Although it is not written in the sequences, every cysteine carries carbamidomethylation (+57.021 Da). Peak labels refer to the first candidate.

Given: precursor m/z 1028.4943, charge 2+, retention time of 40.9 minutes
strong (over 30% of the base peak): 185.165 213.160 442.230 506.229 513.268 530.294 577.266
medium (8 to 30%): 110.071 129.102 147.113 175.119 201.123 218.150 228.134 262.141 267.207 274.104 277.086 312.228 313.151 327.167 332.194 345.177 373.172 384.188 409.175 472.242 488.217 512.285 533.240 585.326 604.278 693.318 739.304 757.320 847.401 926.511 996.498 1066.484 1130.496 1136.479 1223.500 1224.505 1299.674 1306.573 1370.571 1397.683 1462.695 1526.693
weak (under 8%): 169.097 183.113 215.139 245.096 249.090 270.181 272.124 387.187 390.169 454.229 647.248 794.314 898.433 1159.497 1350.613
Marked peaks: imm. H = 110.071, y1-H2O = 129.102, y1 = 147.113, y2-NH3 = 201.123, y2 = 218.150, a2 = 249.090, b2 = 277.086, internal PTN = 313.151, y3 = 332.194, internal PTNA = 384.188, b3 = 390.169, y5-H2O = 512.285, y5-NH3 = 513.268, y5 = 530.294, b6-CH4SO = 693.318, b6-H2O = 739.304, b6 = 757.320, y8 = 926.511, precursor-CH4SO++ = 996.498, b9-CH4SO = 1066.484, y11 = 1299.674, b12-CH4SO = 1462.695, b12 = 1526.693
Possible identities:
#1 M(+15.99)EIETHPFEPWLPTNAK, 0.99
Formula: C94H138N22O28S | Precursor error: -1.5 ppm | Intensity explained: 34% | Bonds covered: 8 of 16 | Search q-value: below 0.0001 | Residues whose order the peaks leave open: M1-E2, E4-H6, P7-E9, P10-L12, P13-T14

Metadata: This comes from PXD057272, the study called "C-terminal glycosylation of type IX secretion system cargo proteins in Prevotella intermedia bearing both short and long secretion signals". Source species: Prevotella intermedia ATCC 25611 = DSM 20706. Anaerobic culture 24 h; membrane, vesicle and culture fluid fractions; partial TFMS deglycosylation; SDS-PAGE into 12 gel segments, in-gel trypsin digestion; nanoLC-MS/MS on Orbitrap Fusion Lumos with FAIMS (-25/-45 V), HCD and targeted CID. The peptides result from digestion with trypsin. Tandem mass spectra were obtained on Orbitrap Fusion Lumos.